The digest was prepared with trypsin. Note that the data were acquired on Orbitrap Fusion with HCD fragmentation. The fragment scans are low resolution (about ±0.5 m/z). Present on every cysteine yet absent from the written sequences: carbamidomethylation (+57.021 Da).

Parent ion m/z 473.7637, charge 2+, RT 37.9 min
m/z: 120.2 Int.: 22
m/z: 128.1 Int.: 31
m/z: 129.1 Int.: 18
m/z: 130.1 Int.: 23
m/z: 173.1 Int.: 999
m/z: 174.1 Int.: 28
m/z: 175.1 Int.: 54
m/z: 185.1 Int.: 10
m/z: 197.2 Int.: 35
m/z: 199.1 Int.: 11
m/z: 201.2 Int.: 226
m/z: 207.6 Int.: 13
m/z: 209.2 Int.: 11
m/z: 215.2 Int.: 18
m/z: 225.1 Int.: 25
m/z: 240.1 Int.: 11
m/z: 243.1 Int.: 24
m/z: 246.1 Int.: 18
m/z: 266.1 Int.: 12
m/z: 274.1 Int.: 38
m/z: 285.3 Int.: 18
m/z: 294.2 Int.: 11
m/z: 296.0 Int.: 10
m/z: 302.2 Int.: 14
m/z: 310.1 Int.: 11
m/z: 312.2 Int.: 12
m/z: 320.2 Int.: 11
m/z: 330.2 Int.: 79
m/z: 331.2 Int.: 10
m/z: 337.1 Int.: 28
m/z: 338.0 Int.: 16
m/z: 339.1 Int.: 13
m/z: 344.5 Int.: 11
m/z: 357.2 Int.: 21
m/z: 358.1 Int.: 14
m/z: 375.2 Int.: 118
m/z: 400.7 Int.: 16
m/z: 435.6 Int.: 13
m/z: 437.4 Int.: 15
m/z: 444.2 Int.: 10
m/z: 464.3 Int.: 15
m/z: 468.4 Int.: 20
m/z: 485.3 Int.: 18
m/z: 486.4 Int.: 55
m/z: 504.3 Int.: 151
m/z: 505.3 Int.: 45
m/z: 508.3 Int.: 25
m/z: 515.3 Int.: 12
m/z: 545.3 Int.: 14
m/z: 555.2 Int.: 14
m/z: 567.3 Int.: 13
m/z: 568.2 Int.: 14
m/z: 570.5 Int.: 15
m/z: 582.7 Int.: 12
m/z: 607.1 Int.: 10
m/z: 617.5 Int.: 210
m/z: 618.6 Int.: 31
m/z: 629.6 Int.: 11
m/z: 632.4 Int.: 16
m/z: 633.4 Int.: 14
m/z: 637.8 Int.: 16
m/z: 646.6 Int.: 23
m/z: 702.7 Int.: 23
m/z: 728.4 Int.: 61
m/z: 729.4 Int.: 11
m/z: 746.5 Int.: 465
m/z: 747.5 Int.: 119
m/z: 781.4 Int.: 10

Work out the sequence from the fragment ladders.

Precursor: m/z 473.7637; charge: 2+; neutral mass: 945.513 Da.

y series, C-terminal residue first, counted from water plus a proton (19.018):
y1 175.1: +156.1 = R
y2 274.1: +99.0 = V
y3 375.2: +101.1 = T
y4 504.3: +129.1 = E
y5 617.5: +113.2 = L/I
y6 746.5: +129.0 = E
How far from the last y ion to MH+? 200.0 = a mass that would fit A + E, or L/I + S, or T + V

From the N-terminus, the b series, with one proton (1.007) as its origin:
b2 201.2: +200.2 = a mass that would fit A + E, or L/I + S, or T + V
b3 330.2: +129.0 = E

So far the sequence reads [200.2]ELETVR, with masses in place of the unread parts. L stands for leucine or isoleucine, which have the same mass.

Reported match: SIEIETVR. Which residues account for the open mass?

200.2 Da is SI, whose residues add up to 200.116.
The peptide's calculated mass is 945.513 Da.

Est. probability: 0.99
Identified fragments: a2 173.1 | y1 175.1 | b2 201.2 | y2 274.1 | b3 330.2 | y3-H2O 357.2 | y3 375.2 | y4-H2O 486.4 | y4 504.3 | y4 M+1 505.3 | y5 617.5 | y5 M+1 618.6 | y6-H2O 728.4 | y6 746.5 | y6 M+1 747.5